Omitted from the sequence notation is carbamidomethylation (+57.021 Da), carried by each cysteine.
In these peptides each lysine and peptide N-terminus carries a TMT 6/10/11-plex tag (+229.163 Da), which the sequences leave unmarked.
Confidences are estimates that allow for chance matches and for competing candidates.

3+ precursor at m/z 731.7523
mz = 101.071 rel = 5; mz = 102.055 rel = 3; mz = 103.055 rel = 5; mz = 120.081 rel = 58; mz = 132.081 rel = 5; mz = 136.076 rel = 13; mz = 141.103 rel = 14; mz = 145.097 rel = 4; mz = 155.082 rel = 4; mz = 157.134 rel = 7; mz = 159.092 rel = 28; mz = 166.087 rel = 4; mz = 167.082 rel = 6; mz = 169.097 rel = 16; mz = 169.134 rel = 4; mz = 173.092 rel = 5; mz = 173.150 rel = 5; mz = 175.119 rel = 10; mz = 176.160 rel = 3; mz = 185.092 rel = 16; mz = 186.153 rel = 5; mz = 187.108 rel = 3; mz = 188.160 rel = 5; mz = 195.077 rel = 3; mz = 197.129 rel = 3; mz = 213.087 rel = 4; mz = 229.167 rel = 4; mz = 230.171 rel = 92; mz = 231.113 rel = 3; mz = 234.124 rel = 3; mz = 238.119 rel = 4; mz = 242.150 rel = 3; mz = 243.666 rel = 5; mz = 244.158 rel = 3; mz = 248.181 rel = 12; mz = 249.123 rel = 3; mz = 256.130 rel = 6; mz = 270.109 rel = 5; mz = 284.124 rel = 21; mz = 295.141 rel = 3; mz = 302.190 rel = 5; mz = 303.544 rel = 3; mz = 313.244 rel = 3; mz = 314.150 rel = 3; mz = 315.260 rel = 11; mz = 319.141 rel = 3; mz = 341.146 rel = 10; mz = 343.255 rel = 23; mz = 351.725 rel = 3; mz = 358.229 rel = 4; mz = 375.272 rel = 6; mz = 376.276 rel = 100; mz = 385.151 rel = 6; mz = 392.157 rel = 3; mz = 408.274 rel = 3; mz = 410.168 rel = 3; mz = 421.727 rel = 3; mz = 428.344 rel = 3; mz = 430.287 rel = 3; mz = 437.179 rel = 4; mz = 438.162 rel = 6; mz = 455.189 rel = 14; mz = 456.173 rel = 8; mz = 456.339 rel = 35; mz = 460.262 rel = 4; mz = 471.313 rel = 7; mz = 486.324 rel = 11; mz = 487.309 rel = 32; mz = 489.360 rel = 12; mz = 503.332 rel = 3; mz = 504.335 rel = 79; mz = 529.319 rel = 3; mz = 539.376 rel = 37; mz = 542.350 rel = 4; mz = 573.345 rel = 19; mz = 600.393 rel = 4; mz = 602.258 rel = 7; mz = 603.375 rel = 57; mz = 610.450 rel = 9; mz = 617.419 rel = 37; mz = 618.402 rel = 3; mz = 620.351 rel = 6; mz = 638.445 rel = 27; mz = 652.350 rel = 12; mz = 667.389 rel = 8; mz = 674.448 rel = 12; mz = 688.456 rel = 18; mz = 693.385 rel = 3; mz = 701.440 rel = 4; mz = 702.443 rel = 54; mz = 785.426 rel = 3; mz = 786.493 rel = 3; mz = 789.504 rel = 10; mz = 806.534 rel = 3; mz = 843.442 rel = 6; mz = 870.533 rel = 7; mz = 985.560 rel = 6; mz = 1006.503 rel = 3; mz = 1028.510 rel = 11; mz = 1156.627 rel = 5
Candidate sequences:
  LLM(+15.99)VPADGNFTTAIQK: very high
Mods: oxidation on M3
Elemental formula: C93[13C]8H167N21[15N]2O28S
Calculated mass: 2192.2281 Da
Intensity explained: 70%
Backbone bonds with an ion: 12 of 15
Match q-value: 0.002
Residues the ladder does not order: P5-A6, G8-N9, F10-T11
Fragment matches: 376.276 y1 | 230.171 intact tag | 504.335 y2 | 120.081 F immonium | 603.375 b3 | 702.443 b4 | 539.376 b3-CH4SO | 617.419 y3 | 456.339 b2 | 487.309 y2-NH3 | 638.445 b4-CH4SO | 343.255 b1 | 284.124 internal PAD | 688.456 y4 | 169.097 internal PA | 455.189 internal PADGN | 141.103 internal PA-CO | 674.448 a4 | 315.260 a1 | 486.324 y2-H2O | 789.504 y5 | 341.146 internal PADG | 870.533 b6 | 602.258 internal PADGNF | 985.560 b7 | 173.092 internal TA | 1156.627 b9 | 101.071 Q immonium | 145.097 internal TA-CO | 169.134 internal VP-CO | 600.393 y3-NH3 | 155.082 internal TA-H2O | 428.344 a2 | 242.150 internal IQ | 231.113 internal FT-H2O | 244.158 y2-NH3(2+) | 806.534 b6-CH4SO | 197.129 internal VP | 249.123 internal FT | 319.141 internal GNF

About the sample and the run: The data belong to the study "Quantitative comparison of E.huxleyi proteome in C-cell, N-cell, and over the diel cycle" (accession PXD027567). This one is from Emiliania huxleyi. Proteins were cut into peptides with trypsin. Spectra were recorded on Q Exactive HF using HCD fragmentation.